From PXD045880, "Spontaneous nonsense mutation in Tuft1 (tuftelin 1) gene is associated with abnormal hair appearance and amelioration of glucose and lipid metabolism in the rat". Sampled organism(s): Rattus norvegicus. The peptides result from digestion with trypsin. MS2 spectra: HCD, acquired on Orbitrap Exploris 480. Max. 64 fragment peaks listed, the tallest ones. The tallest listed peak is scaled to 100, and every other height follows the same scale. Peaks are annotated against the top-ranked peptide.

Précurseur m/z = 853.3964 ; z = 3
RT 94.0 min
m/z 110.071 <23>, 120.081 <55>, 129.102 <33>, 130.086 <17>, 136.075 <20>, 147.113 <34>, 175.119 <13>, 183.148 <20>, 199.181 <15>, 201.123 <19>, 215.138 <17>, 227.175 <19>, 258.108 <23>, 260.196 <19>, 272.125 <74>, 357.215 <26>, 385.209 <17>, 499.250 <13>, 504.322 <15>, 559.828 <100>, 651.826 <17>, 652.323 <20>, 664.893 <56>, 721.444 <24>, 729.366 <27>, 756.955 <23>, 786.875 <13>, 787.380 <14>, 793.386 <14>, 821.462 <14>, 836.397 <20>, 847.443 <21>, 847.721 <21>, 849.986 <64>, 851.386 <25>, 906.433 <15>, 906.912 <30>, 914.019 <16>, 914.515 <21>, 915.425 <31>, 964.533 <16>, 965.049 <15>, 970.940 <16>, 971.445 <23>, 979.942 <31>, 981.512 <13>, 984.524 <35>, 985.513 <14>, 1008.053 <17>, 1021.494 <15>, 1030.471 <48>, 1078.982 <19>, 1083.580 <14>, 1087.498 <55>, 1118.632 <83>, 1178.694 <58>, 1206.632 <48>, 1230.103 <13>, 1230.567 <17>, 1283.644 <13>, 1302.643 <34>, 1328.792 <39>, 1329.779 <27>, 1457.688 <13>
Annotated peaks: imm H 110.071; a2+ 129.102; y1-NH3+ 130.086; y1+ 147.113; y2+ 260.196; b3+ 272.125; a4+ 357.215; b4+ 385.209; b5+ 499.250; y4+ 504.322; y13++ 729.366; y14++ 786.875; y14++ isotope 787.380; y7+ 847.443; parent-NH3+++ 847.721; y15++ 851.386; y16-H2O++ 906.433; y16-NH3++ 906.912; y16++ 915.425; y17-H2O++ 970.940; y17-NH3++ 971.445; y17++ 979.942; y8+ 984.524; y18++ 1030.471; y19-NH3++ 1078.982; y9+ 1083.580; y19++ 1087.498; y13+ 1457.688
Peptide call: VGDLNTEQEDGGEMVHEVDMIIK
Estimated probability: 99%
PTMs: none
Formula: C106H172N28O41S2
Theoretical neutral mass: 2557.1676 Da
Precursor error: -0.1 ppm
Intensity explained: 42%
Bonds covered: 14 of 22
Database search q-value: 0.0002
From protein: Coagulation factor X (F10, Q63207)
Taxon: Rattus norvegicus